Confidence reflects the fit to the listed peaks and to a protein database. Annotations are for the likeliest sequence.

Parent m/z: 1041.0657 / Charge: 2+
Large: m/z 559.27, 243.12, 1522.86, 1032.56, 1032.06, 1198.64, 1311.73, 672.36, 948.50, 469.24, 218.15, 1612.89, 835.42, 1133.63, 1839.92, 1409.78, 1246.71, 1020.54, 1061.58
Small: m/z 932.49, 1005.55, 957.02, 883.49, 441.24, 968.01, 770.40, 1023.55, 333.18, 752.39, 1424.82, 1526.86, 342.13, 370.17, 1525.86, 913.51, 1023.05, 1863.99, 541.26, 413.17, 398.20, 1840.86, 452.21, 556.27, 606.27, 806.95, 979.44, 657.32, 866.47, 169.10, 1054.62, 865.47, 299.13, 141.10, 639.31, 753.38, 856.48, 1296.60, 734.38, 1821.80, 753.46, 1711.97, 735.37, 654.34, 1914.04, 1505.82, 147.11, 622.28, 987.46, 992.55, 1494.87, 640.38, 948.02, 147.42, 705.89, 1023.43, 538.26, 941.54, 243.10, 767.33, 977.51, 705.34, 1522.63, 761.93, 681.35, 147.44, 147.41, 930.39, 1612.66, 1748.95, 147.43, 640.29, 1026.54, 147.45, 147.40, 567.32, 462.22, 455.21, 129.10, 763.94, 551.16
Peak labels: [(129.10, "y(1)-H2O"), (141.10, "a(2)"), (147.11, "y(1)"), (169.10, "b(2)"), (218.15, "y(2)"), (299.13, "int. PSN"), (333.18, "y(3)"), (342.13, "int. PED"), (370.17, "b(4)"), (398.20, "int. PSNV"), (413.17, "int. PEDA"), (441.24, "a(5)"), (452.21, "b(5)-NH3"), (455.21, "int. LPED"), (462.22, "y(4)"), (469.24, "b(5)"), (538.26, "b(6)-H2O"), (541.26, "y(5)-H2O"), (556.27, "b(6)"), (559.27, "y(5)"), (567.32, "b(11)^2"), (639.31, "b(7)-H2O"), (640.29, "b(7)-NH3"), (654.34, "y(6)-H2O"), (657.32, "b(7)"), (672.36, "y(6)"), (752.39, "b(8)-H2O"), (753.38, "b(8)-NH3"), (761.93, "b(14)^2"), (770.40, "b(8)"), (806.95, "y(14)^2"), (835.42, "y(7)"), (856.48, "y(15)^2"), (865.47, "b(9)-H2O"), (866.47, "b(9)-NH3"), (883.49, "b(9)"), (913.51, "y(16)^2"), (932.49, "b(17)^2"), (948.02, "y(17)-H2O^2"), (948.50, "y(8)"), (957.02, "y(17)^2"), (968.01, "b(18)^2"), (992.55, "a(10)"), (1005.55, "y(18)^2"), (1020.54, "b(10)"), (1032.06, "p-H2O^2"), (1032.56, "p-NH3^2"), (1061.58, "y(9)"), (1133.63, "b(11)"), (1198.64, "y(10)"), (1246.71, "b(12)"), (1311.73, "y(11)"), (1409.78, "b(13)"), (1424.82, "y(12)"), (1494.87, "a(14)"), (1505.82, "b(14)-NH3"), (1522.86, "b(14)"), (1525.86, "y(13)"), (1526.86, "y(13) isotope"), (1612.89, "y(14)"), (1711.97, "y(15)"), (1748.95, "b(16)"), (1863.99, "b(17)")]
Ranked matches:
- APSNVSTIIHILYLPEDAK (confidence 99%)
PTMs: none | Molecular formula: C95H153N23O29 | Theoretical neutral mass: 2080.1205 Da | Bonds covered: 18 of 18

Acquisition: Recorded for this sample: run type: standard. Fragmentation was carried out by HCD. The peptides are synthetic standards.